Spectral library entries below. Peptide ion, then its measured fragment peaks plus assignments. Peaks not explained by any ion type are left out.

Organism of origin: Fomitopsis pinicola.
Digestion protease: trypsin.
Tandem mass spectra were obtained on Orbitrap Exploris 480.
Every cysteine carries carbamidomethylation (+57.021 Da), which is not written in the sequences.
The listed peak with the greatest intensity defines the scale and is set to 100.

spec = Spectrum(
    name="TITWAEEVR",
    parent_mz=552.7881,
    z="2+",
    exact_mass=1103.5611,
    data=[(159.092,5.6,"immonium W"),(175.119,9.5,"y1"),(187.144,100.0,"a2"),(215.139,26.0,"b2"),(260.139,12.2,"internal TW-CO"),(274.187,12.4,"y2"),(288.134,7.1,"internal TW"),(316.188,6.1,"b3"),(403.232,5.3,"y3"),(532.271,7.9,"y4"),(603.311,36.1,"y5"),(789.387,25.9,"y6"),(890.437,72.0,"y7")]
)
Confidence in the match: 99%